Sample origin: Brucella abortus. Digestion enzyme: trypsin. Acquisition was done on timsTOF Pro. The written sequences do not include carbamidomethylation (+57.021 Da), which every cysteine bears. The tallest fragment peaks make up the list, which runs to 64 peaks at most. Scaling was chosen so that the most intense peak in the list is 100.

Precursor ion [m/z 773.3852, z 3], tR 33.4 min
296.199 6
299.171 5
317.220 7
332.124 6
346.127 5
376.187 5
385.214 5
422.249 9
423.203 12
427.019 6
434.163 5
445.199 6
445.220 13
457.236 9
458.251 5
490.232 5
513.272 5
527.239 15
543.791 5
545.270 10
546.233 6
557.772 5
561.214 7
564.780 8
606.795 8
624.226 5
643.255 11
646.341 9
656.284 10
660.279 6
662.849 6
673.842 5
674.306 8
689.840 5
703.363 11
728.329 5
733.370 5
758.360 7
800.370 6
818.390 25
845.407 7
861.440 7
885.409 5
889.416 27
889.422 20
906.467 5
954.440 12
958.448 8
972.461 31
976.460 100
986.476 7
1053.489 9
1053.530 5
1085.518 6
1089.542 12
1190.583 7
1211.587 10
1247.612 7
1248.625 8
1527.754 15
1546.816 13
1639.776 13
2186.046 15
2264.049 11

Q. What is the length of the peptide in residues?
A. Residues: 23.

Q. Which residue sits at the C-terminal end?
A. The residue is lysine (K).

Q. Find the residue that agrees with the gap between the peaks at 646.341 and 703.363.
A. The peaks are 57.022 apart, matching glycine (G) with residue mass 57.021.

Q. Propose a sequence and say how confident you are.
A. INTSEEVAQVGTISAN[Deamidated]GEAEIGK
Probability correct: 0.99
Not ruled out: none in contention

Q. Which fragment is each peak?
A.
299.171  VAQ internal
317.220  y3
346.127  SEE internal
445.220  y9(2+)
527.239  b5-H2O
545.270  y11(2+)
646.341  y6
656.284  b6-H2O
673.842  y14(2+)
674.306  b6
703.363  y7
800.370  y8-H2O
818.390  y8
889.422  y9
954.440  b9-H2O
958.448  y10-H2O
972.461  b9
976.460  y10
986.476  y20-H2O(2+)
1053.530  b10-H2O
1089.542  y11
1190.583  y12
1211.587  b12-H2O
1247.612  y13
1248.625  y13 M+1
1527.754  y16-H2O

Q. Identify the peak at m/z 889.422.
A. The identity of the m/z 889.422 peak is y9: the last 9 residues (ANGEAEIGK), charge 1+.

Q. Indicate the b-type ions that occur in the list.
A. b6 and b9.

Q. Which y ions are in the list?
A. y3, y6, y7, y8, y9, y10, y11, y12, y13 and y14.